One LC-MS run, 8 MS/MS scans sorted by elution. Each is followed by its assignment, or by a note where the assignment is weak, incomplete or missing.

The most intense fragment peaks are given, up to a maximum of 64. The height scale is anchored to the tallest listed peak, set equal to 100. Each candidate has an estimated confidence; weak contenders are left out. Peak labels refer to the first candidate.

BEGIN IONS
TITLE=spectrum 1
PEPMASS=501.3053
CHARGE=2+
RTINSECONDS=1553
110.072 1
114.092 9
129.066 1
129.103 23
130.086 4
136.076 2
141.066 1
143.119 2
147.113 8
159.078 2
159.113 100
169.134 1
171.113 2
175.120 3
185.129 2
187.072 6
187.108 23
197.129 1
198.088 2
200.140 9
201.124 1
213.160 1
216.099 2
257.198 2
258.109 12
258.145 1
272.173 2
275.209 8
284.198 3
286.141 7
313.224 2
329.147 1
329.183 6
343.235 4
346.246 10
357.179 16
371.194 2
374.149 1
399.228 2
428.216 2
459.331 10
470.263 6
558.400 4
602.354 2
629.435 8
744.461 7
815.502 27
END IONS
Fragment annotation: {"y1": 147.113, "y2": 275.209, "y3": 346.246, "y4": 459.331, "y5": 558.400, "y6": 629.435, "y7": 744.461, "y8": 815.502, "b2": 187.108, "b3": 258.145, "y1-H2O": 129.103, "y1-NH3": 130.086, "y2-H2O": 257.198, "a2": 159.113, "internal VA-CO": 143.119, "internal AD-CO": 159.078, "internal VA": 171.113, "internal IA": 185.129, "internal AD": 187.072, "internal AK": 200.140, "internal VI": 213.160, "internal ADA": 258.109, "internal AVI": 284.198, "internal VAD": 286.141, "internal IAK": 313.224, "internal VADA": 357.179, "internal DAVI": 399.228}
Likeliest peptide: SVADAVIAKK
P(correct): 99%
Lower-ranked matches: nothing close
Calculated monoisotopic mass: 1000.5917 Da
Protein match: Pyruvate, phosphate dikinase (ppdK, A0A0B7GVS2)
Measured neutral mass: 1000.596 Da
Residues whose order the peaks leave open: S1-V2

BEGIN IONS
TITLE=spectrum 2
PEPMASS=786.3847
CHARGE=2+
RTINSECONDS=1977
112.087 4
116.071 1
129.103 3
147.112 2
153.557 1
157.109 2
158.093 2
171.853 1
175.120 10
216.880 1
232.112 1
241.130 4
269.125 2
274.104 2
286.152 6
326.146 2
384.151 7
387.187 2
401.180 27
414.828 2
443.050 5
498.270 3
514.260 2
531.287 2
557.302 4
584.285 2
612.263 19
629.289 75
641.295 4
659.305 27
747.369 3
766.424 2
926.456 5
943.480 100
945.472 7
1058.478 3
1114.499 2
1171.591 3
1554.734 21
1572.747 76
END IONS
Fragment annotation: {"y1": 175.120, "y9": 943.480, "y11": 1171.591, "b2": 286.152, "b3": 401.180, "b4": 514.260, "b5": 629.289, "y1-H2O": 157.109, "y1-NH3": 158.093, "y9-NH3": 926.456, "b2-NH3": 269.125, "b3-NH3": 384.151, "b5-NH3": 612.263, "internal PVGAC[Carbamidomethyl]V": 584.285, "immonium R-NH3": 112.087}
Likeliest peptide: REDIDPVGAC[Carbamidomethyl]VGQR
P(correct): 90%
Lower-ranked matches: nothing close
Calculated monoisotopic mass: 1570.7522 Da
Protein match: Transcription termination/antitermination protein NusA (nusA, A0A0B7GWF1)
Measured neutral mass: 1570.755 Da
Residues whose order the peaks leave open: R1-E2, P6-Q13

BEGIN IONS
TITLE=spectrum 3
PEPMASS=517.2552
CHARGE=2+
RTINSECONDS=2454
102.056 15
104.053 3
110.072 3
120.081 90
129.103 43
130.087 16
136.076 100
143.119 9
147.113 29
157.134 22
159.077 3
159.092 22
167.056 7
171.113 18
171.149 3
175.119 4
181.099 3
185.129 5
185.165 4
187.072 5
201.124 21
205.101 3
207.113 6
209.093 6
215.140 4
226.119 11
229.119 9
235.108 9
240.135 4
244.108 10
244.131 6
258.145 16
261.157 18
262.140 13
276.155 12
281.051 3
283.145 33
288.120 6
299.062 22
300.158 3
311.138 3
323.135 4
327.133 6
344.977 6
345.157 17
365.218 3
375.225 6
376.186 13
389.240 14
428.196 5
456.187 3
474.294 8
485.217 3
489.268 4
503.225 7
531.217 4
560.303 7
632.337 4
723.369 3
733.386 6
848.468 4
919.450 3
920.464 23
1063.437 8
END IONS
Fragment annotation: {"y1": 147.113, "y2": 261.157, "y3": 376.186, "y4": 489.268, "y5": 560.303, "y6": 723.369, "b2": 311.138, "y1-H2O": 129.103, "y1-NH3": 130.087, "y2-NH3": 244.131, "a2": 283.145, "internal AI-CO": 157.134, "internal AI": 185.129, "internal ID-CO": 201.124, "internal YA-CO": 207.113, "internal ID": 229.119, "internal YA": 235.108, "internal YY": 327.133, "immonium F": 120.081, "immonium Y": 136.076}
Likeliest peptide: FYYAIDNK
P(correct): 99%
Lower-ranked matches: nothing close
Calculated monoisotopic mass: 1032.4916 Da
Measured neutral mass: 1032.496 Da
Residues whose order the peaks leave open: F1-Y2
Further peaks fit a co-eluting peptide: IGETGWIEK (2+, m/z 516.77): b2 171.113, y2 276.155, b3 300.158, y3 389.240, y5 632.337, y6 733.386, y8 919.450

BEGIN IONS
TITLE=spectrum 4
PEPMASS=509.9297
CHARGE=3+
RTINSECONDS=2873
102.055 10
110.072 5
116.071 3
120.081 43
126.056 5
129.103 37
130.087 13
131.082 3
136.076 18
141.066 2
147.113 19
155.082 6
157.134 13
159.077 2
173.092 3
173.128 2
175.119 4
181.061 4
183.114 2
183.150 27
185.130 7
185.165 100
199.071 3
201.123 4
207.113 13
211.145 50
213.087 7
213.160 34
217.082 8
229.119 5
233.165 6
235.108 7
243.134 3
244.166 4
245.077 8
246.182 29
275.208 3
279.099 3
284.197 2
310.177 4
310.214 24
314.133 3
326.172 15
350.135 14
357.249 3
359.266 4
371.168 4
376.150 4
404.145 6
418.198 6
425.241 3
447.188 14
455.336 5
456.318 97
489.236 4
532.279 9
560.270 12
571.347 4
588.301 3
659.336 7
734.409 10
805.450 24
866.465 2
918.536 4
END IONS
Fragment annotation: {"y1": 147.113, "y2": 310.177, "y7": 866.465, "b2": 217.082, "b10++": 560.270, "y1-H2O": 129.103, "y1-NH3": 130.087, "b2-H2O": 199.071, "a1": 102.055, "immonium F": 120.081, "immonium Y": 136.076}
Likeliest peptide: ESFLANAEKEVYK
P(correct): 90%
Lower-ranked matches: nothing close
Calculated monoisotopic mass: 1526.7617 Da
Measured neutral mass: 1526.767 Da
Residues whose order the peaks leave open: E1-S2, F3-N6, A7-E10
Further peaks fit a co-eluting peptide: VLAYDPLVK (2+, m/z 509.30): b2 213.160, y2 246.182, b3 284.197, y3 359.266, y4 456.318, y5 571.347, y6 734.409, y7 805.450, y8 918.536

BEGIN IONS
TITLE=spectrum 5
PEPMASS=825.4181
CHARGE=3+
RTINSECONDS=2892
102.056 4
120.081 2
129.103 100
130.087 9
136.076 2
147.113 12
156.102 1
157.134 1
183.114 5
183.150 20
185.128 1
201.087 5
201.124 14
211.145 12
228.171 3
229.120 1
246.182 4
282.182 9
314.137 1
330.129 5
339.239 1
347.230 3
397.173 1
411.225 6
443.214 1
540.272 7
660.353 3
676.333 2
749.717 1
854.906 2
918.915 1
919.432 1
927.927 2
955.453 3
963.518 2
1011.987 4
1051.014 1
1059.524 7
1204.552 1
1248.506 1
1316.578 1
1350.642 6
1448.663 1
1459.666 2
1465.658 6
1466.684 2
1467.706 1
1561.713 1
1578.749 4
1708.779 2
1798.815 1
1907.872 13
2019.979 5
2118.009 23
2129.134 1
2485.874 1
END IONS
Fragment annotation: {"y1": 147.113, "y2": 246.182, "y3": 347.230, "y6": 660.353, "y8": 963.518, "y11": 1350.642, "y12": 1465.658, "y13": 1578.749, "y15++": 918.915, "y16": 1907.872, "y18": 2118.009, "y18++": 1059.524, "b2": 229.120, "y1-H2O": 129.103, "y1-NH3": 130.087, "y2-H2O": 228.171, "y12-NH3": 1448.663, "y13-NH3": 1561.713, "y18-NH3++": 1051.014, "a1": 102.056, "a2": 201.124, "internal AEE": 330.129, "internal KPL": 339.239, "internal LAEE": 443.214, "immonium F": 120.081}
Likeliest peptide: EVKPLAEEIDEEERFPSETVK
P(correct): 99%
Lower-ranked matches: nothing close
Calculated monoisotopic mass: 2473.2224 Da
Protein match: Cyclohex-1-ene-1-carbonyl-CoA dehydrogenase (bcd, A0A0B7GY05)
Measured neutral mass: 2473.232 Da
Residues whose order the peaks leave open: E1-V2, P4-L5, R14-F15, P16-E18

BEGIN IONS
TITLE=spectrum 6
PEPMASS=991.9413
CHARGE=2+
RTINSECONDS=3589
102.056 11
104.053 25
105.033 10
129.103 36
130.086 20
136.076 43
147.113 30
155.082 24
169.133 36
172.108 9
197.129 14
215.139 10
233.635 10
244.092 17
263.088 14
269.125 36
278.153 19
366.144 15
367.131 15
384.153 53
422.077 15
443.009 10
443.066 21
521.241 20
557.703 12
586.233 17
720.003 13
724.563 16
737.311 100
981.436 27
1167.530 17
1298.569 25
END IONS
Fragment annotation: {"y1": 147.113, "y2": 278.153, "y4": 521.241, "y6": 737.311, "y8": 981.436, "y10": 1167.530, "y11": 1298.569, "b2": 197.129, "y1-H2O": 129.103, "y1-NH3": 130.086, "a2": 169.133, "internal PG": 155.082, "internal EN": 244.092, "internal MM": 263.088, "internal PGN": 269.125, "internal PGND": 384.153, "immonium E": 102.056, "immonium M": 104.053}
Likeliest peptide: VPGNDAMMSVMISENEMK
P(correct): 90%
Lower-ranked matches: nothing close
Calculated monoisotopic mass: 1981.8617 Da
Measured neutral mass: 1981.868 Da
Residues whose order the peaks leave open: V1-P2, G3-M7, S9-V10, M11-I12, S13-E14, N15-E16

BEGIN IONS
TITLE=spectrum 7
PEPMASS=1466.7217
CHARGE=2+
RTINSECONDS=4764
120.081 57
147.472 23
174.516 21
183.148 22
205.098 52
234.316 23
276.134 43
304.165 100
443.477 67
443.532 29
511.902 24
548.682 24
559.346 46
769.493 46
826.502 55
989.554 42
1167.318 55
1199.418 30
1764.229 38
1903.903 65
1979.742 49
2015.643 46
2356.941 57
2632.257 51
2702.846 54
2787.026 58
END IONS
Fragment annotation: {"y5": 559.346, "y7": 769.493, "y8": 826.502, "y9": 989.554, "b2": 205.098, "b3": 304.165, "immonium F": 120.081}
Likeliest peptide: GFVFQSSEIYGGQNGAWDYGPLGIELK
P(correct): 60%
Lower-ranked matches: nothing close
Measured neutral mass: 2931.429 Da

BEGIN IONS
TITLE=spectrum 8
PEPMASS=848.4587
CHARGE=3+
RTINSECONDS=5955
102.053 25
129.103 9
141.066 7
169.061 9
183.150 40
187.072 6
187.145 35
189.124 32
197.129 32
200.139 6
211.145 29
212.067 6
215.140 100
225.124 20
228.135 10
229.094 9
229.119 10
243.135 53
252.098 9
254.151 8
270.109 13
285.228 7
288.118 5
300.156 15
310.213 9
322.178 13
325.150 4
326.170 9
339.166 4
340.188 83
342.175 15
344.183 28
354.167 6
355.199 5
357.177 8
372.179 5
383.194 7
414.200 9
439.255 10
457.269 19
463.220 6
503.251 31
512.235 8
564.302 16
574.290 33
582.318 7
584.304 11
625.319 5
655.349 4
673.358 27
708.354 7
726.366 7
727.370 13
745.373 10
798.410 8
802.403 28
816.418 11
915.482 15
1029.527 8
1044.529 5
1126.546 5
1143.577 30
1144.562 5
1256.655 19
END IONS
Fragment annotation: {"y2": 189.124, "b2": 243.135, "b3": 340.188, "b5": 582.318, "b6": 745.373, "b7": 816.418, "b8": 915.482, "b9": 1044.529, "b2-H2O": 225.124, "b3-H2O": 322.178, "b5-H2O": 564.302, "b6-H2O": 727.370, "b7-H2O": 798.410, "a1": 102.053, "a2": 215.140, "internal EGT-H2O": 270.109, "internal EGT": 288.118, "internal AVE": 300.156, "internal TIE-H2O": 326.170, "internal ELN-H2O": 339.166, "internal LNN": 342.175, "internal TIE": 344.183, "internal ELE-H2O": 354.167, "internal ELN": 357.177, "internal ELE": 372.179, "internal ITIE": 457.269, "internal EYAV": 463.220, "internal PLEY": 503.251, "internal PLEYA": 574.290, "internal PLEYAV": 673.358}
Likeliest peptide: ELPLEYAVELNNLITIELEGTIG
P(correct): 90%
Lower-ranked matches: nothing close
Calculated monoisotopic mass: 2542.3418 Da
Measured neutral mass: 2542.354 Da
Residues whose order the peaks leave open: E1-L2, L4-E5, L10-T21, I22-G23

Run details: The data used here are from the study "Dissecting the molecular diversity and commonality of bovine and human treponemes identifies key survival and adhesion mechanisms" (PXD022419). Cell pellets lysed in SDS/DTT with heating and sonication, FASP digestion with trypsin, desalted; nanoLC on a 50 cm C18 column with a 90 min gradient; Q Exactive data-dependent top-10 HCD. The sample: material: cell pellet. Enzyme used for proteolysis: trypsin. Instrument = Q Exactive.